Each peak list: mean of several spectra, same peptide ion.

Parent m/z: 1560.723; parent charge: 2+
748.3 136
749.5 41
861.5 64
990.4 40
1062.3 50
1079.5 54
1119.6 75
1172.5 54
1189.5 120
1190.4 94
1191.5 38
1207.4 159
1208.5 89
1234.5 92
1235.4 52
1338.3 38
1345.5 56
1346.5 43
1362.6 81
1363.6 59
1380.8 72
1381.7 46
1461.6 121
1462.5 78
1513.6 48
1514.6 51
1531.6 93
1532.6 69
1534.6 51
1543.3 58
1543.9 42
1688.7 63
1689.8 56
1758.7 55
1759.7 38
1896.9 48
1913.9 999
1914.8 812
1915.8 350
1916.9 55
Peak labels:
* 1913.9 = y16+
* 1914.8 = y16+ iso1
* 1207.4 = b10+
* 748.3 = y6+
* 1461.6 = y12+
* 1189.5 = b10-H2O+
* 1531.6 = b13+
* 1234.5 = y10+
* 1208.5 = b10+ iso1
* 1362.6 = y11+
* 1462.5 = y12+ iso1
* 1119.6 = y9+
* 1380.8 = y23++
* 1532.6 = b13+ iso1
* 861.5 = y7+
* 1688.7 = y14+
* 1363.6 = y11+ iso1
* 1345.5 = y11-NH3+
* 1689.8 = y14+ iso1
* 1758.7 = b15+
* 1079.5 = b9+
* 1235.4 = y10+ iso1
* 1514.6 = b13-NH3+
* 1062.3 = b9-NH3+
* 1513.6 = b13-H2O+
* 1896.9 = y16-NH3+
* 1346.5 = y11-NH3+ iso1
* 990.4 = y8+
* 1759.7 = b15+ iso1
Proposed peptide: NFVSWESQTQPQVQVQDEEITEDDLR
Match confidence: 0.90
Formula: C133H202N36O51 | Calculated mass: 3119.4320 Da | Backbone bonds with an ion: 12 of 25 | Source protein: Syntaxin-7 (Stx7, O70257) | Protein's organism: Rattus norvegicus | Residues the ladder does not order: N1-V3, S4-T9, P11-Q12, T21-R26

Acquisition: Taxon: Rattus norvegicus. Tandem mass spectra were obtained by CID. The fragment scans are low resolution (about ±0.5 m/z).